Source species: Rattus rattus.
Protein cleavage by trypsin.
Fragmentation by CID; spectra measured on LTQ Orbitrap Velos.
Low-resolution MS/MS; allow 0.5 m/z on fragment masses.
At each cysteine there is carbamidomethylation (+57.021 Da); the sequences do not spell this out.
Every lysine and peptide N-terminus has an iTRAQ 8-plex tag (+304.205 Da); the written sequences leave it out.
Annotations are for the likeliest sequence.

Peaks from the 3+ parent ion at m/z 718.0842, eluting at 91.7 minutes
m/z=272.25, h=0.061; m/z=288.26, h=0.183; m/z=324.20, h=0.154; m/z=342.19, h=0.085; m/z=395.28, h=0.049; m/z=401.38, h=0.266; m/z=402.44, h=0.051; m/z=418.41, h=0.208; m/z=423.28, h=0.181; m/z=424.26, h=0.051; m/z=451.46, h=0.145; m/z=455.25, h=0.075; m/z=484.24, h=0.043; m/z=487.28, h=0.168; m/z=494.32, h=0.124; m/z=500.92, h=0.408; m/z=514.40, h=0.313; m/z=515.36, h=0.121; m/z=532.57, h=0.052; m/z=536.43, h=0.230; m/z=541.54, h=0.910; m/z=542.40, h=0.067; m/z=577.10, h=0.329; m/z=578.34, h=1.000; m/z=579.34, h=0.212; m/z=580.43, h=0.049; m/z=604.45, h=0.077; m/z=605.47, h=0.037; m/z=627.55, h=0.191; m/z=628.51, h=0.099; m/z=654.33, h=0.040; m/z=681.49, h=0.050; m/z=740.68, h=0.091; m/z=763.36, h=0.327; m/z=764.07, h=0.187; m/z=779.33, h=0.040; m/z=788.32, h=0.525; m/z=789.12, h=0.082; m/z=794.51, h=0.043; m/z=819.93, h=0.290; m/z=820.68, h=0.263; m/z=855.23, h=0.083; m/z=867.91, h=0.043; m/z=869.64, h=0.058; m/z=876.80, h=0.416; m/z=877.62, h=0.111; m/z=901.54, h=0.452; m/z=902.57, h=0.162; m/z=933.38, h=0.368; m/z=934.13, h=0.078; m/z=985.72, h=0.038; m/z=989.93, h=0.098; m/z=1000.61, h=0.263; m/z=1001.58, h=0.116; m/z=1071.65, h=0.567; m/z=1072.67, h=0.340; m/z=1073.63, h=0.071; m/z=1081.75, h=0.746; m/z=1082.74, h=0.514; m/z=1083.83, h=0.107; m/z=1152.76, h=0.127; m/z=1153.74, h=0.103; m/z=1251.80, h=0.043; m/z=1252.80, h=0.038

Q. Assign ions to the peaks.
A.
y2 +LR	288.26
y3 +L	401.38
y4 +L	514.40
y5 +L	627.55
y6 +L	740.68
y7 +E	869.64
y9 +PD	1081.75
y9^2	541.54
y10 +A	1152.76
y10^2	577.10
y11 +V	1251.80
y14^2 +PPE	788.32
b1 +L	418.41
b2 +C	578.34
b5 +PPE	901.54
b5^2	451.46
b6 +V	1000.61
b6^2	500.92
b7 +A	1071.65
b7^2	536.43
b11^2	763.36
b12^2 +L	819.93
b13^2 +L	876.80
b14^2 +L	933.38
b15^2 +L	989.93
y9-H2O^2	532.57
y3 M+1	402.44
y4 M+1	515.36
b2 M+1	579.34
y5 M+1	628.51
b5 M+1	902.57
b6 M+1	1001.58
b7 M+1	1072.67
y9 M+1	1082.74
y10 M+1	1153.74
y11 M+1	1252.80

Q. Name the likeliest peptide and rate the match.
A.
  LCPPEVAPDELLLLLR, probability 99%

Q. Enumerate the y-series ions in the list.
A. y2, y3, y4, y5, y6, y7, y9, y10, y11 and y14.

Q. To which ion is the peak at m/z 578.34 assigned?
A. Peak m/z 578.34 -> b2: the first 2 residues (LC), charge 1+.

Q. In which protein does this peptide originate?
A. BLOC-2 complex member HPS6 (Hps6, Q7M733, Rattus norvegicus), residues 694 to 709.